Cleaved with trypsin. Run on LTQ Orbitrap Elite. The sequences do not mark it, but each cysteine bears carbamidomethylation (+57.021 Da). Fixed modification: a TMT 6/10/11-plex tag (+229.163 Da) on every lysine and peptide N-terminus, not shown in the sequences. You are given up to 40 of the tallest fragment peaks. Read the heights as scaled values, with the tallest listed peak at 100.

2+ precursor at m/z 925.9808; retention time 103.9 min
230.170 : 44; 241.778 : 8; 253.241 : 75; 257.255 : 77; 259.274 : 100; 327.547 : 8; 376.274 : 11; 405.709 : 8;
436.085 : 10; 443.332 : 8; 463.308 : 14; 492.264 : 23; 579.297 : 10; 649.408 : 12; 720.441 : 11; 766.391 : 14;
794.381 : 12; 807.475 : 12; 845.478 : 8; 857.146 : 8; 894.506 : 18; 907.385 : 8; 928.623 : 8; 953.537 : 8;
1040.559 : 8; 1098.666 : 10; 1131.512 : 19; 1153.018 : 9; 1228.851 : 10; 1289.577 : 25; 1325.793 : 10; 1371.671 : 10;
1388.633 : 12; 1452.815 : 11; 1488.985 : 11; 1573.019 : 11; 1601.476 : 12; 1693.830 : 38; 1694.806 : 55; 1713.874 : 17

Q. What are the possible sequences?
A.
#1 FDSNTYSSASVSK 99%

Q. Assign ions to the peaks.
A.
376.274 y1
463.308 y2
649.408 y4
720.441 y5
807.475 y6
894.506 y7
492.264 b2
579.297 b3
794.381 b5
1131.512 b8
1289.577 b10
1388.633 b11
766.391 a5
230.170 intact tag

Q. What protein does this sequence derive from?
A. Uncharacterized protein (MGAL_10B019241, A0A8B6D784), residues 143 to 155; the same sequence is also encoded elsewhere (other genes: 1).